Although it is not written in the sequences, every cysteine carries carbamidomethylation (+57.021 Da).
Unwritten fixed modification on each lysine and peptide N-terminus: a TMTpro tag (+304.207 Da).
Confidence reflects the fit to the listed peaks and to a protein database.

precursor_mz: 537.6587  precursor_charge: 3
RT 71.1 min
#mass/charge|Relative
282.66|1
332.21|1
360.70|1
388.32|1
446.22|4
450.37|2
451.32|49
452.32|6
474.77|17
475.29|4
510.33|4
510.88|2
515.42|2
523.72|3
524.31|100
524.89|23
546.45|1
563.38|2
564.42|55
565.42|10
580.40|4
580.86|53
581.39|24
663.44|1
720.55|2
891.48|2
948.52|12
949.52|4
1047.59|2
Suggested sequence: TLADDAGVLK, probability 99%
Mods: only the fixed ones
Elemental formula: C59[13C]14H125N13[15N]4O22
Error: +0.4 ppm
Cleavages seen: 4 of 9
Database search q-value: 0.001
Protein: Secreted protein (KY5_1819c, A0A291Q5S1)
Residues: 271-280
Organism: Streptomyces formicae
Precursor neutral mass: 1609.954 Da
Labelled peaks: 451.32 -> y1, 564.42 -> y2, 663.44 -> y3, 720.55 -> y4, 891.48 -> b6, 446.22 -> b6(2+), 948.52 -> b7, 474.77 -> b7(2+), 1047.59 -> b8, 524.31 -> b8(2+), 580.86 -> b9(2+), 452.32 -> y1 isotope, 565.42 -> y2 isotope, 949.52 -> b7 isotope

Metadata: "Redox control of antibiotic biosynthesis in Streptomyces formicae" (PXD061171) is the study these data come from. organism=Streptomyces formicae. The sample: material: whole-cell biomass; medium: SFM agar; time: 5 days growth. Digestion of the proteins employed trypsin. Fragmentation: CID; instrument: Orbitrap Eclipse. The fragment scans are low resolution (about ±0.5 m/z).